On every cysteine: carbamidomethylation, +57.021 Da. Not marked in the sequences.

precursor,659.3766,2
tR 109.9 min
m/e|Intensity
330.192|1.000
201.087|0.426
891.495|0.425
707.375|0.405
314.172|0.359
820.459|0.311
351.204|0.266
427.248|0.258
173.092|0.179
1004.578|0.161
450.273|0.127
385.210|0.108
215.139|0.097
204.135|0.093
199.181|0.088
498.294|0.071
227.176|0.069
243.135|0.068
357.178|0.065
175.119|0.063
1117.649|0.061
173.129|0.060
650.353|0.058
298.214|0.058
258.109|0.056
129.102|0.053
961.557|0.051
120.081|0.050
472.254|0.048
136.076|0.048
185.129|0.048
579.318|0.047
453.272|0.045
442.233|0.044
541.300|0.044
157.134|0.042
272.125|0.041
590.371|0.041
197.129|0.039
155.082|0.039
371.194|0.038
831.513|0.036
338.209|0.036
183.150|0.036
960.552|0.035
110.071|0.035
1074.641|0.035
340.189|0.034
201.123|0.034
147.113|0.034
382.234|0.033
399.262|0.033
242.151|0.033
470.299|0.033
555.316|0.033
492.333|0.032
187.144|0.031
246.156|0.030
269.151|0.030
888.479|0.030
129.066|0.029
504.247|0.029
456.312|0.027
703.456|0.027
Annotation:
  147.113 y1+ +K
  204.135 y2+ +G
  351.204 y3+ +F
  450.273 y4+ +V
  579.318 y5+ +E
  650.353 y6+ +A
  707.375 y7+ +G
  820.459 y8+ +L
  891.495 y9+ +A
  1004.578 y10+ +L
  201.087 b2+ +AE
  314.172 b3+ +L
  498.294 b5+ +LA
  129.102 y1-H2O+
  173.092 a2+
  470.299 a5+
  129.066 int. GA
  157.134 int. LA-CO
  185.129 int. LA
  199.181 int. LL-CO
  215.139 int. EL-CO
  227.176 int. LL
  242.151 int. ALG
  243.135 int. EL
  258.109 int. GAE
  298.214 int. LLA
  357.178 int. GAEV
  371.194 int. LGAE
  120.081 F immonium
Sequence: AELLALGAEVFGK
Estimated probability: 99%
Competing matches: nothing close
Modifications: none
Intensity explained: 59%
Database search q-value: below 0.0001
Measured neutral mass: 1316.739 Da
Residues the ladder does not order: A1-E2

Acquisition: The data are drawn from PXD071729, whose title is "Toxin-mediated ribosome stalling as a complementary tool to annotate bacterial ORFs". Biological source: Mycobacterium tuberculosis H37Rv. Digestion protease: trypsin. The measurements were made on Orbitrap Eclipse.